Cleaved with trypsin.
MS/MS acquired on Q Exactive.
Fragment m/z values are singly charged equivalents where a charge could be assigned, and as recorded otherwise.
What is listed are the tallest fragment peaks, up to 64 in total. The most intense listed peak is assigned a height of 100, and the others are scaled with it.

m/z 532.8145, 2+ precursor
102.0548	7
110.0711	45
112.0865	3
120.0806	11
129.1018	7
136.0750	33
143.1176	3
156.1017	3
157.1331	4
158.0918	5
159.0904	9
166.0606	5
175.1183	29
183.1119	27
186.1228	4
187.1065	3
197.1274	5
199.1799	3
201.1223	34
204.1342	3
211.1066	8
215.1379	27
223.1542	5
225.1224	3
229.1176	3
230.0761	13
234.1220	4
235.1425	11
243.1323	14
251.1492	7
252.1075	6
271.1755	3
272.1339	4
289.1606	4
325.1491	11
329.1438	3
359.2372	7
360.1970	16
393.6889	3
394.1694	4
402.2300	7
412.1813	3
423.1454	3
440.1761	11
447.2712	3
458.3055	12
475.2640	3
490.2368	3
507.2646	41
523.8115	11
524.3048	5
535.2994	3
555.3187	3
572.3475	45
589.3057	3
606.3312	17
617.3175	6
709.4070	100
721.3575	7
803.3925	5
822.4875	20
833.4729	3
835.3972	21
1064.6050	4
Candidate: ELIHNVALR [0.99]
Calculated monoisotopic mass: 1063.6138 Da
Mass error: +0.6 ppm
Intensity explained: 49%
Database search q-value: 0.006
Assignments: 102.0548 = a1+, 110.0711 = H immonium, 112.0865 = R-NH3 immonium, 158.0918 = y1-NH3+, 175.1183 = y1+, 215.1379 = a2+, 223.1542 = internal IH-CO, 225.1224 = b2-H2O+, 243.1323 = b2+, 251.1492 = internal IH, 252.1075 = internal HN, 271.1755 = y2-NH3+, 359.2372 = y3+, 458.3055 = y4+, 475.2640 = b4-H2O+, 523.8115 = parent-H2O++, 555.3187 = y5-NH3+, 572.3475 = y5+, 589.3057 = b5-H2O+, 709.4070 = y6+, 822.4875 = y7+